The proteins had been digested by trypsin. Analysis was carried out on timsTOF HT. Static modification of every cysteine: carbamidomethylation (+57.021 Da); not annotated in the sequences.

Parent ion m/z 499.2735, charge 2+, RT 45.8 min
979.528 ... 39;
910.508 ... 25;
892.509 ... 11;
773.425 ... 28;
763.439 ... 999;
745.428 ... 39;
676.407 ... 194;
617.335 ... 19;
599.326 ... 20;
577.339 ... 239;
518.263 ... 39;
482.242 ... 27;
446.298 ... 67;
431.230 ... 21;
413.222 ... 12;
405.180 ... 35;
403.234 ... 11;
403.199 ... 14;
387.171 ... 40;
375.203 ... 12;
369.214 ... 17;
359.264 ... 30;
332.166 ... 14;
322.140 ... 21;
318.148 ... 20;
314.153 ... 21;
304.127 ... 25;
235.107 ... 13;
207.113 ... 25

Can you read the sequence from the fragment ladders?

The precursor m/z of 499.2735 at charge 2+ translates to a neutral mass of 996.532 Da.

The y ladder begins at 19.018 (water plus a proton) and is read from the C-terminus:
y ion 359.264: +340.246 = a stretch that the mass alone does not identify
y ion 446.298: +87.034 = S
y ion 577.339: +131.041 = M
y ion 676.407: +99.068 = V
y ion 763.439: +87.032 = S
y ion 910.508: +147.069 = F
Spacing between the final y ion and MH+: 87.03 = S

Starting from a proton (1.007), the b series reads from the N-terminus:
b2 235.107: +234.100 = tentatively A + Y, or F + S, or H + P, order unknown
b3 322.140: +87.033 = S

Partial sequence: SFSVMS(340.246 Da).

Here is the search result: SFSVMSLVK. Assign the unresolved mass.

340.246 Da is LVK, whose residues add up to 340.247.
The peptide's calculated mass is 996.531 Da.

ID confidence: 0.99
Fragment assignments: a2 (207.113), b2 (235.107), b3-H2O (304.127), int MSL-H2O (314.153), int SVM (318.148), b3 (322.140), int MSL (332.166), y3 (359.264), b4-H2O (403.199), int SVMS (405.180), int VMSL (431.230), y4 (446.298), y5 (577.339), y6 (676.407), y7-H2O (745.428), y7 (763.439), y8 (910.508)